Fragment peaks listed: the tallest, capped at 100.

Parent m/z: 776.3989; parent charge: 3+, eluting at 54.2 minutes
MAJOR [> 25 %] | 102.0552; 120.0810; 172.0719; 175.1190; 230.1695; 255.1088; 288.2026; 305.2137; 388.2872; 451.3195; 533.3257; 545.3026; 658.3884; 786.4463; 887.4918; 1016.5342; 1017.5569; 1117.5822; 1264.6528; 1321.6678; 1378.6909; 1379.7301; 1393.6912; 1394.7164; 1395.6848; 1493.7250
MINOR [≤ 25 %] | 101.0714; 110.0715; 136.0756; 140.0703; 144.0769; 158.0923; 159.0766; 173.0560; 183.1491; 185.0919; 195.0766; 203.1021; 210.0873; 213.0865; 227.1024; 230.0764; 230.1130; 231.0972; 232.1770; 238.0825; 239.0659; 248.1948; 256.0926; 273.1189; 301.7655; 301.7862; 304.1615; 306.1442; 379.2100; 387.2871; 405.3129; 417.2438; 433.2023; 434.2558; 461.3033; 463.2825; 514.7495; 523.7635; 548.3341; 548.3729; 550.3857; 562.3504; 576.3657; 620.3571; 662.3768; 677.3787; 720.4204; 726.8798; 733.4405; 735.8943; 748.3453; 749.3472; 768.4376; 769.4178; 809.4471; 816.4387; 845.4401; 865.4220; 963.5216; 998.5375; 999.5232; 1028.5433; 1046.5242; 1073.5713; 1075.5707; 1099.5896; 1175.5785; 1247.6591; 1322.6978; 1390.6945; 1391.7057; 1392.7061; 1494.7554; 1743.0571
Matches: {"NGTEK(+304.21)DGGFTETQLQELR": "99%"}
Modifications: a TMTpro tag on K5
Molecular formula: C92[13C]7H160N26[15N]2O36
Error: +1.0 ppm
Cleavages seen: 16 of 17
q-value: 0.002
What each peak is:
1117.5822  y9
175.1190  y1
887.4918  y7
120.0810  immonium F
305.2137  tag ion
1016.5342  y8
1378.6909  y12
658.3884  y5
288.2026  y2
786.4463  y6
545.3026  y4
1321.6678  y11
102.0552  immonium E
172.0719  b2
1264.6528  y10
255.1088  b3-H2O
1493.7250  y13
417.2438  y3
231.0972  int TE
677.3787  int EK(+304.21)D
562.3504  int EK(+304.21)
769.4178  y6-NH3
963.5216  y14^2+
213.0865  int TE-H2O
273.1189  b3
548.3341  int K(+304.21)D
203.1021  int TE-CO
256.0926  b3-NH3
230.1130  int TQ
158.0923  y1-NH3
159.0766  int GT
230.0764  int DGG
173.0560  int DG
101.0714  immonium Q
144.0769  a2
662.3768  int K(+304.21)DGG
768.4376  y6-H2O
720.4204  int GTEK(+304.21)
306.1442  int GFT

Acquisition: The sample derives from Arabidopsis thaliana. Sample conditions: material: seedlings; medium: MS solid medium. Enzyme: trypsin. Mass spectrometer: Q Exactive HF. Fragmentation method: HCD.